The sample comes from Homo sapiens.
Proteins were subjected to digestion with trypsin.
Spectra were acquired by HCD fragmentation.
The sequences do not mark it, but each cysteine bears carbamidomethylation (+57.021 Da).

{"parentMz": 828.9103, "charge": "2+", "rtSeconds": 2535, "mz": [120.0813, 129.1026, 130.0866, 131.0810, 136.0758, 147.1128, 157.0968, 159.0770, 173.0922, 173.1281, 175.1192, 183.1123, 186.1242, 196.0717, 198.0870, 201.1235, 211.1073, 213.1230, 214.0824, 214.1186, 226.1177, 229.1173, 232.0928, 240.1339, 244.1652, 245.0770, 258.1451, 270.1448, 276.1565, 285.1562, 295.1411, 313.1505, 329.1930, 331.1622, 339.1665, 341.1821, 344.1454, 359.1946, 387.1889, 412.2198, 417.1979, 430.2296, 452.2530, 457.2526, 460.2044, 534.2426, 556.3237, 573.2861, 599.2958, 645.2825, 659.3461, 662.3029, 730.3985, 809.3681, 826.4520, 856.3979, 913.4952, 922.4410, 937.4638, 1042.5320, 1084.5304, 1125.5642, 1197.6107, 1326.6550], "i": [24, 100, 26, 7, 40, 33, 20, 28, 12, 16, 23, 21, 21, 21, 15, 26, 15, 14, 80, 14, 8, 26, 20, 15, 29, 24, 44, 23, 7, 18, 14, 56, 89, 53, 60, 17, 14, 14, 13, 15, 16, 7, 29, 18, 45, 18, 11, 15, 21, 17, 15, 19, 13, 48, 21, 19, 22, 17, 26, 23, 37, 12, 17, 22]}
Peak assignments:
147.1128  y1 +K
276.1565  y2 +E
534.2426  y4 +EE
662.3029  y5 +Q
809.3681  y6 +F
937.4638  y7 +K
1084.5304  y8 +F
1197.6107  y9 +L
1326.6550  y10 +E
232.0928  b2 +[Carbamyl]-ST
331.1622  b3 +V
460.2044  b4 +E
573.2861  b5 +L
129.1026  y1-H2O
130.0866  y1-NH3
258.1451  y2-H2O
387.1889  y3-H2O
645.2825  y5-NH3
214.0824  b2-H2O
313.1505  b3-H2O
120.0813  imm F
Peptide: [Carbamyl]-STVELFKFQEEEK
Confidence in the match: 99%
Alternative assignments: none
Formula: C74H113N17O26; Precursor error: +1.1 ppm; Share of listed intensity explained: 44%; From protein: Serum paraoxonase/arylesterase 1 (PON1, P27169); Position in protein: 139-151; Species: Homo sapiens; Measured neutral mass: 1655.806 Da; Order taken from the database: S1-T2